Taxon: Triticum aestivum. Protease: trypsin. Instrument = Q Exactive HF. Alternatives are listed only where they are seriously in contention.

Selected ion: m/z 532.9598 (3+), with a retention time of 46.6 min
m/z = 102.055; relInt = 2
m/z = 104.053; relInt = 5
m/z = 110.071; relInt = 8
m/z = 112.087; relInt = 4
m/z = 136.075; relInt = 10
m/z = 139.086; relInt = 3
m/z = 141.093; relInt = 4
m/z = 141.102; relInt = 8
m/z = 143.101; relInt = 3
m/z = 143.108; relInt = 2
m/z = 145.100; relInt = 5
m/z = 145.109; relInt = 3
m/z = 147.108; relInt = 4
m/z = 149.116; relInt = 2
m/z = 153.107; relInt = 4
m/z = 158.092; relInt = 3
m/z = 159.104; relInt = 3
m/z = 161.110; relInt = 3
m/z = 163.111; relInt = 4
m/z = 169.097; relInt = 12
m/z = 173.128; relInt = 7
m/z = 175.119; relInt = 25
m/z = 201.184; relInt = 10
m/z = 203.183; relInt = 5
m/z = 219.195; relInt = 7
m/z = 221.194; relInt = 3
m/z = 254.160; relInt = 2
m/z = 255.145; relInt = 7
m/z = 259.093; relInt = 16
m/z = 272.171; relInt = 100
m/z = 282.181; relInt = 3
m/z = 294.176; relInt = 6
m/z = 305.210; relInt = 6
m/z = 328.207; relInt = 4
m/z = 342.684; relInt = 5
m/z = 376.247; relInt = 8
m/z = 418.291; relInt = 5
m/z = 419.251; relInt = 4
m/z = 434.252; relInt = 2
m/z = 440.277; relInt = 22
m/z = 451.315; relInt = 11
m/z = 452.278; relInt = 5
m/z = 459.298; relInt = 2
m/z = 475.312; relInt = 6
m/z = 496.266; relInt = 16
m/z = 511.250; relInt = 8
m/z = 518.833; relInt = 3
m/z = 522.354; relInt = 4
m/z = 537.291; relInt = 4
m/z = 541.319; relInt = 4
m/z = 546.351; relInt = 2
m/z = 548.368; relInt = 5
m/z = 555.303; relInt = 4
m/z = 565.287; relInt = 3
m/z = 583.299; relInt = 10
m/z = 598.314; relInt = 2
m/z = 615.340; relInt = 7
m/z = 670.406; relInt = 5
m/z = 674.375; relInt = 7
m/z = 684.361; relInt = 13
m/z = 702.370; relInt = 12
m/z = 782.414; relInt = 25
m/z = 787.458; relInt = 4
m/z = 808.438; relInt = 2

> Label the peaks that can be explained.
112.087 -> imm(R-NH3) | 136.075 -> imm(Y) | 141.102 -> internal PA-CO | 158.092 -> y1-NH3 | 169.097 -> internal PA | 175.119 -> y1 | 254.160 -> y2-H2O | 255.145 -> y2-NH3 | 272.171 -> y2 | 282.181 -> internal LPA | 305.210 -> whole tag | 452.278 -> b1 | 511.250 -> internal PALND | 615.340 -> b2 | 674.375 -> a3 | 684.361 -> b3-H2O | 702.370 -> b3 | 782.414 -> y7

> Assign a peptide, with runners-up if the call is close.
{"(itraq8)-FYSLPALNDPR": "99%"}

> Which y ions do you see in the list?
y1, y2 and y7.